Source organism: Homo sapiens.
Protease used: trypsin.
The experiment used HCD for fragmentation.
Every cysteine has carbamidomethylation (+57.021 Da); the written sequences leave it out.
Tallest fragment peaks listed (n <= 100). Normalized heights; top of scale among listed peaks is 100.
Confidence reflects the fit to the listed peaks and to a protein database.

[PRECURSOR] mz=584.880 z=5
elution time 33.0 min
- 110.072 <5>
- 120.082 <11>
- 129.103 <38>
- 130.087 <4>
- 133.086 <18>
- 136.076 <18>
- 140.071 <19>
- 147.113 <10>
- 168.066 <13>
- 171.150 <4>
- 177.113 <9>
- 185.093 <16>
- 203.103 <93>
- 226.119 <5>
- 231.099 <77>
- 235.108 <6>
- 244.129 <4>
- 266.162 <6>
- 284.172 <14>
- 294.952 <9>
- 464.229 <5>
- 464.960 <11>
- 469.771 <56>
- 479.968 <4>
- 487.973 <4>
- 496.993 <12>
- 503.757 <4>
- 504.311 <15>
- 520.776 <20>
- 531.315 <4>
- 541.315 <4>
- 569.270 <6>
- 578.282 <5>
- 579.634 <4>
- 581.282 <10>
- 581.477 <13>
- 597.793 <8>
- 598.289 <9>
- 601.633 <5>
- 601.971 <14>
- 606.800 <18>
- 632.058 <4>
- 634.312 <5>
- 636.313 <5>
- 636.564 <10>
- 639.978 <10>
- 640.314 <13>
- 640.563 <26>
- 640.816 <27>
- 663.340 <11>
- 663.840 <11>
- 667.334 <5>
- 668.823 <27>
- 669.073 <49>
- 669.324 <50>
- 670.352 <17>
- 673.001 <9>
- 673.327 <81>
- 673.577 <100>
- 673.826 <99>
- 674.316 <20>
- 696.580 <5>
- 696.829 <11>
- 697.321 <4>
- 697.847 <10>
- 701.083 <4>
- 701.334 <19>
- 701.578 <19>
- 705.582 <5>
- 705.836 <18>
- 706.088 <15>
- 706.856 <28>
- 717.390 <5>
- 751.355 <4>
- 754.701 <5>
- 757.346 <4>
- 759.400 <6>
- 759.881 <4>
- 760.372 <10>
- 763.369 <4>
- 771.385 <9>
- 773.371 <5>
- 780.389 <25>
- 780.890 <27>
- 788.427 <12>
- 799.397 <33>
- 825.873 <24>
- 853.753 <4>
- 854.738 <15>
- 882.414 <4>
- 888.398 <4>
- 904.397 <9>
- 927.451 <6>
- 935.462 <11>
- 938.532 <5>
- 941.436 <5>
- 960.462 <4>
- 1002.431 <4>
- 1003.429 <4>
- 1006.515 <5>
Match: TEMGNKNEVN[Deamidated]DKFSIGDLQEEEKHK 0.70; else TEMGN[Deamidated]KNEVNDKFSIGDLQEEEKHK 0.10; else TEMGNKN[Deamidated]EVNDKFSIGDLQEEEKHK 0.10
From protein: MAP3K12-binding inhibitory protein 1 (MBIP, Q9NS73) | Residues: 107-131 | Neutral mass: 2919.364 Da
Fragment ions, taking the likeliest candidate: immonium H at 110.072 | immonium F at 120.082 | y(1)-H2O+ at 129.103 | y(1)-NH3+ at 130.087 | y(1)+ at 147.113 | a(2)+ at 203.103 | b(2)+ at 231.099 | y(2)-H2O+ at 266.162 | y(2)+ at 284.172 | y(7)++ at 464.229 | y(8)++ at 520.776 | y(4)+ at 541.315 | y(9)++ at 578.282 | precursor-H2O^5 at 581.282 | precursor-NH3^5 at 581.477 | y(10)-H2O++ at 597.793 | y(10)-NH3++ at 598.289 | y(15)+++ at 601.633 | y(10)++ at 606.800 | y(16)+++ at 639.978 | y(16)+++ 13C at 640.314 | y(11)++ at 663.340 | y(11)++ 13C at 663.840 | y(5)+ at 670.352 | y(17)+++ at 673.001 | y(12)-H2O++ at 697.847 | y(12)++ at 706.856 | y(13)-H2O++ at 771.385 | y(13)++ at 780.389 | y(13)++ 13C at 780.890 | y(6)+ at 799.397 | y(22)+++ at 853.753 | b(8)+ at 904.397 | y(7)+ at 927.451